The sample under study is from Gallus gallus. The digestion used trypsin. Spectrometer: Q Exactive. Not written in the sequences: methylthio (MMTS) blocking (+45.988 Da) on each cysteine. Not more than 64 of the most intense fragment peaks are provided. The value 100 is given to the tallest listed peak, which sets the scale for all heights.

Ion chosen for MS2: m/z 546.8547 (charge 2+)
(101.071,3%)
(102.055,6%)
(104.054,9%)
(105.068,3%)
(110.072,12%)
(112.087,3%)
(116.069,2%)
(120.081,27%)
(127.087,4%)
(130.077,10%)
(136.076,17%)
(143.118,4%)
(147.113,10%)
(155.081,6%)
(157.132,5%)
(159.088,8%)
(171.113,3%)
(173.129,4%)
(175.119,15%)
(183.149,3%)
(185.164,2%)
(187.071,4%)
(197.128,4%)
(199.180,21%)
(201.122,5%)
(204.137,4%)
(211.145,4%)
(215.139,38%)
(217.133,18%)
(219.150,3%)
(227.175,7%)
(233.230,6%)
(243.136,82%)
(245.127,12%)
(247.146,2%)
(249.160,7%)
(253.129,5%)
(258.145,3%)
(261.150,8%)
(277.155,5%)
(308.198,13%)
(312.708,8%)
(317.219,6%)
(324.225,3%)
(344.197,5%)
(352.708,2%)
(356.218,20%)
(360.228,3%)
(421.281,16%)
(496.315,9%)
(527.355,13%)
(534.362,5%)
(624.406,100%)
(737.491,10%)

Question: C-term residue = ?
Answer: K = lysine.

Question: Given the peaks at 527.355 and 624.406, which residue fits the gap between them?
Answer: They sit 97.051 apart, and that matches proline (P) (residue mass 97.053).

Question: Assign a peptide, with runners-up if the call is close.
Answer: {"IELLPPLIGK": 0.99}

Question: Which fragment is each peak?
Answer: [(102.055, "imm. E"), (143.118, "int. IG-CO"), (147.113, "y_1"), (171.113, "int. IG"), (183.149, "int. LP-CO"), (199.180, "int. LL-CO"), (204.137, "y_2"), (211.145, "int. LP"), (215.139, "a_2"), (227.175, "int. LL"), (243.136, "b_2"), (308.198, "int. LPP"), (312.708, "y_6²⁺"), (317.219, "y_3"), (356.218, "b_3"), (421.281, "int. LLPP"), (527.355, "y_5"), (624.406, "y_6"), (737.491, "y_7")]